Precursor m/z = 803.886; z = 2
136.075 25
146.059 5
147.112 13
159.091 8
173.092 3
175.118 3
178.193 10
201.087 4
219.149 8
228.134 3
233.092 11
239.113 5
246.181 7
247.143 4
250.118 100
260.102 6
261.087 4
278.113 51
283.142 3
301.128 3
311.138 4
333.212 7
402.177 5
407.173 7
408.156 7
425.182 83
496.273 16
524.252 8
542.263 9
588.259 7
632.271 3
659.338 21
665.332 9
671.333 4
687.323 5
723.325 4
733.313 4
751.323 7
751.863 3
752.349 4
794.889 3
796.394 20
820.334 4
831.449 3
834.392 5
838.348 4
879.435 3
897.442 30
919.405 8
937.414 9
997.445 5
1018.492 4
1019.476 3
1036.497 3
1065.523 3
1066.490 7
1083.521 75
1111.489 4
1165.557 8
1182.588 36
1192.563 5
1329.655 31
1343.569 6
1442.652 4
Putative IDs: {"NYFVWTHYYSVK": "confident, 99%"}
Chemical formula: C80H103N17O19
Monoisotopic mass: 1605.7616 Da
Bond coverage: 10 of 11
Protein match: 5,6-dihydroxyindole-2-carboxylic acid oxidase (TYRP1, P17643)
Protein's organism: Homo sapiens
Precursor neutral mass: 1605.757 Da
Order taken from the database: N1-Y2
Fragment annotation: 136.075 immonium Y, 147.112 y1, 159.091 immonium W, 219.149 FV-CO internal, 239.113 TH internal, 246.181 y2, 247.143 FV internal, 250.118 a2, 260.102 b2-H2O, 261.087 b2-NH3, 278.113 b2, 283.142 YF-CO internal, 301.128 HY internal, 311.138 YF internal, 333.212 y3, 402.177 THY internal, 407.173 b3-H2O, 408.156 b3-NH3, 425.182 b3, 496.273 y4, 524.252 b4, 542.263 y8(2+), 659.338 y5, 665.332 y10(2+), 796.394 y6, 879.435 y7-H2O, 897.442 y7, 1066.490 y8-NH3, 1083.521 y8, 1111.489 b8, 1165.557 y9-NH3, 1182.588 y9, 1329.655 y10, 1343.569 b10-H2O, 1442.652 b11-H2O

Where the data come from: This one is from Homo sapiens. Sample conditions: material: retinal pigment epithelium, organelle-enriched fraction; clinical group: early AMD (Minnesota Grading System stage 2). Enzymatic digestion was performed using trypsin. Mass spectrometer used: Orbitrap Fusion Lumos.